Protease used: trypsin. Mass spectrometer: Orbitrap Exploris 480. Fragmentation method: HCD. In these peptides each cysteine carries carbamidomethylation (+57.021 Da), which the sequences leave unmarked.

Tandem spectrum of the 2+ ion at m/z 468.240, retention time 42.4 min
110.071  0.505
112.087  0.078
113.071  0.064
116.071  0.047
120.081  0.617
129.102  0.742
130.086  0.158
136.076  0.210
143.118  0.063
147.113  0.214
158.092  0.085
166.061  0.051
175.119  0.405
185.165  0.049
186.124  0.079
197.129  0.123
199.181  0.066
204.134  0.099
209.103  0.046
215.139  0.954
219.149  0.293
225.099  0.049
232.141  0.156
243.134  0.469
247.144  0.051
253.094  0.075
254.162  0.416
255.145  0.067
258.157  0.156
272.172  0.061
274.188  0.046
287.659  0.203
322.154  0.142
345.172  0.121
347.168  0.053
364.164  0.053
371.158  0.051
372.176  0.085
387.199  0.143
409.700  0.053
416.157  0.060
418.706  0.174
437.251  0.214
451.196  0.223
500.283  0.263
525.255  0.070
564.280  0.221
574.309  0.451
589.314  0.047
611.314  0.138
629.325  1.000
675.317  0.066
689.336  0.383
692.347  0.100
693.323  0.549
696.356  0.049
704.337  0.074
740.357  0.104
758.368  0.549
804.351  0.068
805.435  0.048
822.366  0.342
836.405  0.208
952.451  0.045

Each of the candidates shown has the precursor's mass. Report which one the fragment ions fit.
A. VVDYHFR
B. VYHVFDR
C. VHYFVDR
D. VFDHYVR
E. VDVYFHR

D. How many b and y ions match? 3 for A, 3 for B, 3 for C, 10 for D and 3 for E.

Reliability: 0.99
Annotation:
110.07,Imm-H
112.09,Imm-R-NH3
120.08,Imm-F
136.08,Imm-Y
158.09,y(1)-NH3
175.12,y(1)
219.15,a(2)
247.14,b(2)
274.19,y(2)
287.66,y(4) 2+
345.17,y(5) 2+
372.18,b(6)-H2O 2+
409.70,y(6)-H2O 2+
416.16,int(DHY)
418.71,y(6) 2+
437.25,y(3)
574.31,y(4)
689.34,y(5)
836.41,y(6)